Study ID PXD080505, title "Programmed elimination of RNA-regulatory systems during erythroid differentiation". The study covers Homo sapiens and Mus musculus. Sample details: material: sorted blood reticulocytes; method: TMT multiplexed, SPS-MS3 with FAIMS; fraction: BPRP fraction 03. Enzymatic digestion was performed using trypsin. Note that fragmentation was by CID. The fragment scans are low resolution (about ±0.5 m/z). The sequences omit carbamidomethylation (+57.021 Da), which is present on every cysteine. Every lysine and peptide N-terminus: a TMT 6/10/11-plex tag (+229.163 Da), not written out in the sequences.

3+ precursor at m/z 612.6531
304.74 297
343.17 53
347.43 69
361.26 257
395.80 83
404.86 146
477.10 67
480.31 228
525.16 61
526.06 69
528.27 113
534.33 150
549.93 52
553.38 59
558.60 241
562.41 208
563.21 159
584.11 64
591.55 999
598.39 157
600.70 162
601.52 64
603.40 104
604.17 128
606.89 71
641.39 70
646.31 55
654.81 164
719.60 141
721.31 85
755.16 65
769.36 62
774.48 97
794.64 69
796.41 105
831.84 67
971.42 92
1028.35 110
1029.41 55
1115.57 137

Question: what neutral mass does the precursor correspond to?
Mass (neutral) 1834.937 Da, computed as (m/z − 1.00728) × 3.

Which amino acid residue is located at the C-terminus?
Histidine [H].

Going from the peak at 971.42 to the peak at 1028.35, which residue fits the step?
gap=56.93; residue=glycine (G); residue mass=57.02

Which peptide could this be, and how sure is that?
LHQLSGSDQLEATAH - 0.99

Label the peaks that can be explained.
* 528.27 = y5+
* 641.39 = y6+ +L
* 769.36 = y7+ +Q
* 971.42 = y9+ +SD
* 1028.35 = y10+ +G
* 1115.57 = y11+ +S
* 558.60 = y11++
* 343.17 = b1+ +L
* 480.31 = b2+ +H
* 304.74 = b3++ +Q
* 721.31 = b4+ +L
* 361.26 = b4++
* 404.86 = b5++ +S
* 534.33 = b8++ +GSD
* 598.39 = b9++ +Q
* 654.81 = b10++ +L
* 719.60 = b11++ +E
* 755.16 = b12++ +A
* 591.55 = b3-NH3+
* 796.41 = b13-H2O++
* 831.84 = b14-H2O++
* 1029.41 = y10+ 13C

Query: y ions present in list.
y5, y6, y7, y9, y10 and y11.

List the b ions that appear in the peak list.
b1, b2, b3, b4, b5, b8, b9, b10, b11 and b12.

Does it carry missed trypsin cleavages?
No.

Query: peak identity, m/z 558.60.
Ion: y11++. m/z: 558.60. Corresponds to the last 11 residues (SGSDQLEATAH), charge 2+.